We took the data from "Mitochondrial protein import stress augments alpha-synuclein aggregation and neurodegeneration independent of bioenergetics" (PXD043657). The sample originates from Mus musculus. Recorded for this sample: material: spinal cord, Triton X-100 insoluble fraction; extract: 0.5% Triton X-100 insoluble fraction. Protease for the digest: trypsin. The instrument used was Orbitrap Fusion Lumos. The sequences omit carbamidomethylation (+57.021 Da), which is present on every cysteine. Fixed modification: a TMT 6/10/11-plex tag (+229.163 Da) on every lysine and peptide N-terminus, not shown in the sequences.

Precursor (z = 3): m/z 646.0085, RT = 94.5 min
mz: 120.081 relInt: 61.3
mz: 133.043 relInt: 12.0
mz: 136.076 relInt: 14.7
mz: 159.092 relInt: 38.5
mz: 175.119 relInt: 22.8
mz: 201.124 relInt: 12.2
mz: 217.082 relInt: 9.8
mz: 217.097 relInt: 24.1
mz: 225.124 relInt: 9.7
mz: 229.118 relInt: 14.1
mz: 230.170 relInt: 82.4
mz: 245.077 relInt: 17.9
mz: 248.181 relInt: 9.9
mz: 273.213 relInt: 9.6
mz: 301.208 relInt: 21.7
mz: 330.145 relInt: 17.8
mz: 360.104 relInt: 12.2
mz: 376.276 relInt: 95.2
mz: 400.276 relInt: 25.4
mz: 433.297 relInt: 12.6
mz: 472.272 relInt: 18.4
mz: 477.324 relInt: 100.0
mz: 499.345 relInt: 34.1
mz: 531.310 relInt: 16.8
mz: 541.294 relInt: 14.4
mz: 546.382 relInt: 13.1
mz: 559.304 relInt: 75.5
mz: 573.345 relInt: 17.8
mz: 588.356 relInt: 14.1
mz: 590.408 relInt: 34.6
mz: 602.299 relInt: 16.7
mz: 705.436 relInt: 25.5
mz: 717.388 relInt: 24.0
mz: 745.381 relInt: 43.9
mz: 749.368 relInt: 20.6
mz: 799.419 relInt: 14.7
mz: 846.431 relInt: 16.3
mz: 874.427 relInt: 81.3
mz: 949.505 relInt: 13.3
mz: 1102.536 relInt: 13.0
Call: ANGSWELDEDLTK
Posterior probability: 99%
Modifications: only the fixed ones; Molecular formula: C79[13C]8H136N18[15N]2O29; Monoisotopic mass: 1934.9991 Da; Intensity explained: 70%; Bond coverage: 11 of 12; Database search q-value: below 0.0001; From protein: von Willebrand factor A domain-containing protein 5A (Vwa5a, Q99KC8); Organism: Mus musculus; Order not fixed by the main ion series: N2-G3
Ion assignments: 159.092: imm. W, 201.124: internal LD-CO, 217.082: internal DE-CO, 229.118: internal LD, 230.170: whole tag, 245.077: internal DE, 273.213: a1, 301.208: b1, 360.104: internal DED, 376.276: y1, 472.272: b3, 477.324: y2, 531.310: a4, 541.294: b4-H2O, 559.304: b4, 590.408: y3, 705.436: y4, 717.388: a5, 745.381: b5, 846.431: a6, 874.427: b6, 949.505: y6, 1102.536: b8